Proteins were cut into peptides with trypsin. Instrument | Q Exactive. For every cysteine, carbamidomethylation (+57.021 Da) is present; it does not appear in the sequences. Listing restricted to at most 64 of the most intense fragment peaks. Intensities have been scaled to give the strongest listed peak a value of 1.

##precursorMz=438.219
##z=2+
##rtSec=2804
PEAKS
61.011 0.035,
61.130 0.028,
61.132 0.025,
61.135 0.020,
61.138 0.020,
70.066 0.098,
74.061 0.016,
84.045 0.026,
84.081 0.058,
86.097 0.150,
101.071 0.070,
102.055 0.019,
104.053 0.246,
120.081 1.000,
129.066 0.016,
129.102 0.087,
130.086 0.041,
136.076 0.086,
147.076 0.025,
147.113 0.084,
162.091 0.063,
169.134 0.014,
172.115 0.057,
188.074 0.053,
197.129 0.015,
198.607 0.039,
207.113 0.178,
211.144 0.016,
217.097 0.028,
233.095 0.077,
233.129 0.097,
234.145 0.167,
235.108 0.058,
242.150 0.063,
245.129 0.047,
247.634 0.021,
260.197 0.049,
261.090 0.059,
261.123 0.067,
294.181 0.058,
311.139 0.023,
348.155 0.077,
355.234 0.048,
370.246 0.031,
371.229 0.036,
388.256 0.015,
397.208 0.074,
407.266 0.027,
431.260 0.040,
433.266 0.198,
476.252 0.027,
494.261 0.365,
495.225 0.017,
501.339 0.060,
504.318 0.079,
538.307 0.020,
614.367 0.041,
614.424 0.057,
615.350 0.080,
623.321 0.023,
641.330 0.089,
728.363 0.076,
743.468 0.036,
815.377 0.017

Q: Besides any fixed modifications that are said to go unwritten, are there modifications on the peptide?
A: No, none.

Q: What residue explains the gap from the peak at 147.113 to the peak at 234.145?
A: Gap of 87.032 observed, consistent with residue mass 87.032 for serine (S).

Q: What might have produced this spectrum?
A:
1. FSFPYSK (0.99)

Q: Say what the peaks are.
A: {"70.066": "imm(P)", "84.081": "imm(K-NH3)", "120.081": "imm(F)", "129.102": "y1-H2O+", "130.086": "y1-NH3+", "136.076": "imm(Y)", "147.113": "y1+", "207.113": "a2+", "217.097": "b2-H2O+", "233.129": "int PY-CO", "234.145": "y2+", "235.108": "b2+", "245.129": "int FP", "247.634": "y4++", "261.123": "int PY", "348.155": "int PYS", "397.208": "y3+", "476.252": "y4-H2O+", "494.261": "y4+", "495.225": "int SFPY", "623.321": "y5-H2O+", "641.330": "y5+", "728.363": "y6+"}
Probably mixed in: MEILQIK, 2+, precursor 437.76. Ions: y2+ 260.197, b2+ 261.090, y3+ 388.256, y4+ 501.339, y5+ 614.424, y6+ 743.468